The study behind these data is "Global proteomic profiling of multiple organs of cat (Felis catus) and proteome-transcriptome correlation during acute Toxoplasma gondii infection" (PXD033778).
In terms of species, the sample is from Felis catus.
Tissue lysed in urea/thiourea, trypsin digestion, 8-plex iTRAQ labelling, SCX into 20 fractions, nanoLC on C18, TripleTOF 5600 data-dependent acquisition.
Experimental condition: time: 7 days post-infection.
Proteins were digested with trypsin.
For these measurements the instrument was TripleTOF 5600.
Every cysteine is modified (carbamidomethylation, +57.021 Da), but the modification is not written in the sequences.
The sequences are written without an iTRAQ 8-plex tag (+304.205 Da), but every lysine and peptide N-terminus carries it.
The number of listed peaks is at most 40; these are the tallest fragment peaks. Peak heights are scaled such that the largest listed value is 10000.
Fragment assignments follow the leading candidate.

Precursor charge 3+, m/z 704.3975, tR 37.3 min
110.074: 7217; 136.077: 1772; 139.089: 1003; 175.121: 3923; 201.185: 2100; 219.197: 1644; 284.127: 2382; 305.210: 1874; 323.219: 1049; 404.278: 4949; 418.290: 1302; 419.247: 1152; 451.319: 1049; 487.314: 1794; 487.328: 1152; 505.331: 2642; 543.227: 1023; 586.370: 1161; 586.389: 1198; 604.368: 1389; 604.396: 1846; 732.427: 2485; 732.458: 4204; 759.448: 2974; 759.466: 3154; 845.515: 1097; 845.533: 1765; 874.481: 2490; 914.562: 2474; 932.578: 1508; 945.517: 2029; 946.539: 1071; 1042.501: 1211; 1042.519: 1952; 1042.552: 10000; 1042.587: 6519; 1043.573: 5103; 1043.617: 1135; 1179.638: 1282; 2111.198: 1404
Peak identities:
y1	175.12
y6	759.45
y7	874.48
y8	945.52
y9	1042.59
y10	1179.64
b1	404.28
b2	505.33
b3	604.40
b4	732.46
b5	845.53
b6	932.58
b2-H2O	487.31
b3-H2O	586.39
b6-H2O	914.56
precursor	2111.20
internal-PAD	284.13
internal-PADMQ	543.23
Imm-H	110.07
Interpretation: VTVQLSHPADMQLVLR (0.99)
Formula: C86[13C]7H159N26[15N]O26S
Precursor error: -8.0 ppm
Explained intensity: 55%
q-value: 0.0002
Taxon: Felis catus